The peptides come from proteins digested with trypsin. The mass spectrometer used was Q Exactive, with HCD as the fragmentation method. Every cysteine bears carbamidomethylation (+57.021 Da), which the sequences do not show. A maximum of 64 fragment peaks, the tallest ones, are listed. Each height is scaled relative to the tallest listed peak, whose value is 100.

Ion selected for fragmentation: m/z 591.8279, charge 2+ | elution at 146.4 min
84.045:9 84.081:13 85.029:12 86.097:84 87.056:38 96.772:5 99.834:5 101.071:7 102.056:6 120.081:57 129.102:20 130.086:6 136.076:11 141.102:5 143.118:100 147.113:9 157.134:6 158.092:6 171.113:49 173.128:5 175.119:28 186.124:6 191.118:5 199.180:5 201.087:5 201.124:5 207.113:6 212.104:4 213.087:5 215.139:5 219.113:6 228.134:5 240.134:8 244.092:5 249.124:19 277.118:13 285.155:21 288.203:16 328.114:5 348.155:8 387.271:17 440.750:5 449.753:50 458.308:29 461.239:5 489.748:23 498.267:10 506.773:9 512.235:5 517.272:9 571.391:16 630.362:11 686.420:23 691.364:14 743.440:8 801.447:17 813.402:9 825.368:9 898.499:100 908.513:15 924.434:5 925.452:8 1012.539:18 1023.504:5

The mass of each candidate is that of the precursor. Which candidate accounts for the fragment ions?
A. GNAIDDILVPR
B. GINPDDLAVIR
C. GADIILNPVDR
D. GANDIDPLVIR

Option B. Ion types: b and y; matched: 1 for A, 13 for B, 2 for C and 3 for D.

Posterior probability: 99%
Fragment ions: 86.097 is imm L/I | 87.056 is imm N | 143.118 is a2 | 158.092 is y1-NH3 | 171.113 is b2 | 175.119 is y1 | 212.104 is int NP | 213.087 is int PD | 228.134 is int IN | 285.155 is b3 | 288.203 is y2 | 328.114 is int PDD | 387.271 is y3 | 440.750 is y8-H2O++ | 449.753 is y8++ | 458.308 is y4 | 506.773 is y9++ | 512.235 is int PDDLA | 571.391 is y5 | 686.420 is y6 | 801.447 is y7 | 898.499 is y8 | 1012.539 is y9